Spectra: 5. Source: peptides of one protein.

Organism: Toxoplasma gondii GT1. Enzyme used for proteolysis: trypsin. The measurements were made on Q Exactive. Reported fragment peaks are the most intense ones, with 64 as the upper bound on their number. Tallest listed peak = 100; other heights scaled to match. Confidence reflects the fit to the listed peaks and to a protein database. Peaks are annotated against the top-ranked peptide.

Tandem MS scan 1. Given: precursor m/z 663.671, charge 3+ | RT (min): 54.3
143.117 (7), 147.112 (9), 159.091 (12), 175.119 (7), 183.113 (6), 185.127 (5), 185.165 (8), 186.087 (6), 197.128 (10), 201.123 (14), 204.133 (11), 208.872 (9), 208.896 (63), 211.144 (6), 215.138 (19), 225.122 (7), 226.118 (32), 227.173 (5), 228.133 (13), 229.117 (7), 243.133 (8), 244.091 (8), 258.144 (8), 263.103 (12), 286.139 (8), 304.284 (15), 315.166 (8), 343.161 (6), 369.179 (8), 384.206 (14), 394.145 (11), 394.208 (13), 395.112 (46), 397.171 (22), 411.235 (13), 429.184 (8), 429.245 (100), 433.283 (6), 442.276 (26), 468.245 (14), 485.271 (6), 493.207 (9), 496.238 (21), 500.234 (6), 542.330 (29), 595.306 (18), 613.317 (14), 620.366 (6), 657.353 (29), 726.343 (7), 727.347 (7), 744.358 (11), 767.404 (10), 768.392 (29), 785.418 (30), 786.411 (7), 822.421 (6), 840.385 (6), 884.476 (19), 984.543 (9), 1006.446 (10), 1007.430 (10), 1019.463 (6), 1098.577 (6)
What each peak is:
mz,ion
147.112,y1 +K
204.133,y2 +G
429.245,y4 +PQ
542.330,y5 +L
657.353,y6 +D
785.418,y7 +Q
884.476,y8 +V
1098.577,y10 +DV
243.133,b2 +EL
613.317,b6
744.358,b7 +M
1006.446,b9 +FD
315.166,y3-NH3
411.235,y4-H2O
767.404,y7-H2O
768.392,y7-NH3
384.206,y7-H2O^2
225.122,b2-H2O
397.171,b4-H2O
496.238,b5-H2O
595.306,b6-H2O
726.343,b7-H2O
215.138,a2
186.087,QG internal
201.123,DL-CO internal
211.144,LP internal
226.118,PQ internal
228.133,VQ internal
229.117,DL internal
244.091,QD internal
263.103,FD internal
286.139,LGD internal
343.161,VQD internal
493.207,VMFD internal
Leading candidate: ELGDVVMFDVVQDLPQGK (very strong, 99%)

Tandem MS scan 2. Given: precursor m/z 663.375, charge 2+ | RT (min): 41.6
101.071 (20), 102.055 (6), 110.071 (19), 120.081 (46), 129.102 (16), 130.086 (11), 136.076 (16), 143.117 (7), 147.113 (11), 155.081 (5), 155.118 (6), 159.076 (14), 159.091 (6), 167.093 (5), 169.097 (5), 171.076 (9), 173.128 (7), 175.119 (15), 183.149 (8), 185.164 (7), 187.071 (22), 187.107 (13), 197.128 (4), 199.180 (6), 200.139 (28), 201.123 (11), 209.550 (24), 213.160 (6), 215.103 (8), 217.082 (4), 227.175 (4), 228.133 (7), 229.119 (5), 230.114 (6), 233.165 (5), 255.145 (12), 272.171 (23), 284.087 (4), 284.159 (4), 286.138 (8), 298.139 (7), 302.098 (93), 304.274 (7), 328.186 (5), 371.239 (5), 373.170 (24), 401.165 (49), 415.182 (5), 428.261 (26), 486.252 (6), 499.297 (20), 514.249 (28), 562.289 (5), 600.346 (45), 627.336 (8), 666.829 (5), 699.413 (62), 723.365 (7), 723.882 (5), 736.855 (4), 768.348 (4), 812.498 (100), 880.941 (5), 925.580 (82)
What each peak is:
mz,ion
175.119,y1 +R
272.171,y2 +P
371.239,y3 +V
428.261,y4 +G
499.297,y5 +A
600.346,y6 +T
699.413,y7 +V
812.498,y8 +I
925.580,y9 +I
187.071,b2 +DA
302.098,b3 +D
401.165,b4 +V
514.249,b5 +I
627.336,b6 +I
255.145,y2-NH3
284.087,b3-H2O
159.076,a2
373.170,a4
486.252,a5
173.128,VT-CO internal
185.164,VI-CO internal
187.107,DV-CO internal
197.128,VP internal
199.180,II-CO internal
201.123,VT internal
213.160,VI internal
215.103,DV internal
227.175,II internal
228.133,AGV internal
230.114,TAG internal
286.138,ADV internal
328.186,DVI internal
Leading candidate: DADVIIVTAGVPR (very strong, 99%)

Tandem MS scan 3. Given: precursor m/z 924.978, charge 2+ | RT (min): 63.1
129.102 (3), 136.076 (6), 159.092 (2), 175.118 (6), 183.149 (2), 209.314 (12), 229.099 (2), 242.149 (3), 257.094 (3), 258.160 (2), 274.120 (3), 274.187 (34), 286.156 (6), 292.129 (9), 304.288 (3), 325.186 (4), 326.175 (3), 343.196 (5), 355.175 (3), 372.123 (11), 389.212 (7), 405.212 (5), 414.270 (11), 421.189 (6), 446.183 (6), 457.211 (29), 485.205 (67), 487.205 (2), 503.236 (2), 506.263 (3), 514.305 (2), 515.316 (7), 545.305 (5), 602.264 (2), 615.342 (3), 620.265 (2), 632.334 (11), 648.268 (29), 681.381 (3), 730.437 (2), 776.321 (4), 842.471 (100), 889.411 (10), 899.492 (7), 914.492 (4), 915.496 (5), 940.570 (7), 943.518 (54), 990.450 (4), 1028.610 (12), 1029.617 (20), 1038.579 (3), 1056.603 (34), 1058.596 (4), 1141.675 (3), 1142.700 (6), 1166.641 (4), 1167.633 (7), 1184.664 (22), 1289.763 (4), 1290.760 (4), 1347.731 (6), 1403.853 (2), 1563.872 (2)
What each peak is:
mz,ion
175.118,y1 +R
274.187,y2 +V
389.212,y3 +D
545.305,y5 +GV
632.334,y6 +S
842.471,y8 +PI
943.518,y9 +T
1056.603,y10 +L
1184.664,y11 +Q
1347.731,y12 +Y
274.120,b2 +C(+57.02)L
1166.641,y11-H2O
1167.633,y11-NH3
776.321,b6-NH3
889.411,b7-NH3
990.450,b8-NH3
242.149,QL internal
292.129,YQ internal
325.186,QLT-H2O internal
343.196,QLT internal
405.212,LYQ internal
506.263,YQLT internal
136.076,Y immonium
Leading candidate: C(+57.02)LDLYQLTPISGVDVR (very strong, 99%)
Probably mixed in: VWC(+57.02)LFLPFGLVTPGIK (2+, m/z 924.02): b2 286.156, y4 414.270, b3 446.183, y5 515.316, y10 1028.610

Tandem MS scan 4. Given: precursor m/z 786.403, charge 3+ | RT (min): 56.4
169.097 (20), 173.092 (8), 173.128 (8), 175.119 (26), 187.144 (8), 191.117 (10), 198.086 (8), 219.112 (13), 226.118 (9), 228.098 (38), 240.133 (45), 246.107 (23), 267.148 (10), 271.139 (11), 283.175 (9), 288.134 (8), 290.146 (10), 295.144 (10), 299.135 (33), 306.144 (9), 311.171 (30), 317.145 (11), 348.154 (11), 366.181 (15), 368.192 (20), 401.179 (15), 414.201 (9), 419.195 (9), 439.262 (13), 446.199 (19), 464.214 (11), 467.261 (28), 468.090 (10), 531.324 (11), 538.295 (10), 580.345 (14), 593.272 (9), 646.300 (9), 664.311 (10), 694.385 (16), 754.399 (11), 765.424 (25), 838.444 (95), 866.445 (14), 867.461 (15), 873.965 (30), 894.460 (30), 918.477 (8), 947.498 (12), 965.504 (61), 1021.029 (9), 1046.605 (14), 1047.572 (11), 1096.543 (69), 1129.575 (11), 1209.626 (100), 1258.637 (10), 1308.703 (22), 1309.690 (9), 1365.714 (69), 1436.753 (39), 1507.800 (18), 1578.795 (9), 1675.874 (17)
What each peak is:
mz,ion
175.119,y1 +R
290.146,y2 +D
531.324,y4 +LK
694.385,y5 +Y
765.424,y6 +A
894.460,y7 +E
965.504,y8 +A
1096.543,y9 +M
1209.626,y10 +L
1308.703,y11 +V
1365.714,y12 +G
1436.753,y13 +A
1507.800,y14 +A
754.399,y14^2
1675.874,y16 +PA
838.444,y16^2
873.965,y17^2 +A
947.498,y18^2 +F
1021.029,y19^2 +F
246.107,b3 +TGS
317.145,b4 +A
464.214,b5 +F
228.098,b3-H2O
299.135,b4-H2O
446.199,b5-H2O
593.272,b6-H2O
664.311,b7-H2O
169.097,AP internal
191.117,AF-CO internal
219.112,AF internal
240.133,APA internal
267.148,FF-CO internal
271.139,AAAG internal
288.134,SAF-H2O internal
295.144,FF internal
306.144,SAF internal
311.171,APAA internal
366.181,AFF internal
368.192,PAAAG internal
467.261,PAAAGV internal
Leading candidate: TGSAFFAPAAAGVLMAEAYLKDR (very strong, 99%)

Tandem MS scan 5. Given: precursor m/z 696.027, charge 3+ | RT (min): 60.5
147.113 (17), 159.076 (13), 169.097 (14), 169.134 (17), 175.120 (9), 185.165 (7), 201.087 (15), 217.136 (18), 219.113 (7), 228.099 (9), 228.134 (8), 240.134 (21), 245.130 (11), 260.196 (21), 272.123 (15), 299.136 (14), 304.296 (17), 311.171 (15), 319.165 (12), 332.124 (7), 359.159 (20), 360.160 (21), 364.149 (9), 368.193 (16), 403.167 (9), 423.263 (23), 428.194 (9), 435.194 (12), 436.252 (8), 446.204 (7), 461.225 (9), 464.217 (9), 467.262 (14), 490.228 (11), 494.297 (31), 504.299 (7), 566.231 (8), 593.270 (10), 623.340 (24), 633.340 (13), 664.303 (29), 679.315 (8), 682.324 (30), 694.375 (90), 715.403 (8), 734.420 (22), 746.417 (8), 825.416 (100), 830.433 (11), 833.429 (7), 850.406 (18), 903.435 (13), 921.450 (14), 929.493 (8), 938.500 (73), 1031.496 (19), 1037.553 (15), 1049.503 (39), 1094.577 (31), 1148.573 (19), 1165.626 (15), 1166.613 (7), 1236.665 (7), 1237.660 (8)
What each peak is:
mz,ion
147.113,y1 +K
260.196,y2 +L
423.263,y3 +Y
494.297,y4 +A
623.340,y5 +E
694.375,y6 +A
825.416,y7 +M
938.500,y8 +L
1165.626,y11 +AGV
1236.665,y12 +A
159.076,b2 +TG
464.217,b5 +SAF
682.324,b7 +FA
850.406,b9 +PA
921.450,b10 +A
1049.503,b12 +AG
1148.573,b13 +V
228.099,b3-H2O
299.136,b4-H2O
446.204,b5-H2O
593.270,b6-H2O
664.303,b7-H2O
903.435,b10-H2O
1031.496,b12-H2O
169.097,AP internal
201.087,AE internal
217.136,LM-CO internal
219.113,AF internal
228.134,AGV internal
240.134,APA internal
245.130,LM internal
272.123,AEA internal
311.171,APAA internal
332.124,MAE internal
364.149,EAY internal
368.193,PAAAG internal
403.167,MAEA internal
467.262,PAAAGV internal
1237.660,y12 iso1
Leading candidate: TGSAFFAPAAAGVLMAEAYLK (very strong, 99%)

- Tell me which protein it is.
  L-lactate dehydrogenase (TGGT1_318430, S7UKG5).

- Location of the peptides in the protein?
  ELGDVVMFDVVQDLPQGK (221-238), CLDLYQLTPISGVDVR (239-254), DADVIIVTAGVPR (266-278), TGSAFFAPAAAGVLMAEAYLK (423-443), TGSAFFAPAAAGVLMAEAYLKDR (423-445).

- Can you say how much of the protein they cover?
  Of 511 residues, they cover 70 (14%).